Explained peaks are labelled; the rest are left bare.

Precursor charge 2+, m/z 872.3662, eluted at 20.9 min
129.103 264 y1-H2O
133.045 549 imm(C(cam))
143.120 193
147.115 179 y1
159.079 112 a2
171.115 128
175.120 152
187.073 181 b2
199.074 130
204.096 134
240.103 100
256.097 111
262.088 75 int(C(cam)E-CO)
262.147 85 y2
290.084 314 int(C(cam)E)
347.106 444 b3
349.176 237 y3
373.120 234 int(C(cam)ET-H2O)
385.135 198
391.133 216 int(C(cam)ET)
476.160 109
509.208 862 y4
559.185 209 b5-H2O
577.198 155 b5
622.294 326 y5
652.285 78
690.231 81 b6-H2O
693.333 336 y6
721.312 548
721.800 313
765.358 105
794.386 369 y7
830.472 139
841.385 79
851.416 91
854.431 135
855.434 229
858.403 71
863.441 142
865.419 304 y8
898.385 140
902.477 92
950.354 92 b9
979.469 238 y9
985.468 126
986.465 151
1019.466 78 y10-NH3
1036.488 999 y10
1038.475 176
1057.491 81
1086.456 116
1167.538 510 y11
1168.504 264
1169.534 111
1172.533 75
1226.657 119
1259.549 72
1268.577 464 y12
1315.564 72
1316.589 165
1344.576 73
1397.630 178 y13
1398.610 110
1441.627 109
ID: DAC(cam)ETMGNATAIC(cam)SDK - 99%
Mods: carbamidomethylation on C3 and carbamidomethylation on C13; Calculated mass: 1742.6910 Da; Precursor error: +15.4 ppm; Share of listed intensity explained: 61%; Cleavages seen: 14 of 15; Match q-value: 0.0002; Neutral mass: 1742.718 Da; Termini: one end was not made by the enzyme; Residues the ladder does not order: D1-A2

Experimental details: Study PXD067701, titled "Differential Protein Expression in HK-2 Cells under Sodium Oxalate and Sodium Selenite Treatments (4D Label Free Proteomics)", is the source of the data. The material is from Homo sapiens. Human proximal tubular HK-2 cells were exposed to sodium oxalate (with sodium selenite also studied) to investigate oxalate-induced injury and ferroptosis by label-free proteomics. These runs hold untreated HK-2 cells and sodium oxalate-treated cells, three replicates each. Sample conditions: strain: HK-2; material: cells. The peptides result from digestion with trypsin. Instrument: Q Exactive; fragmentation: HCD.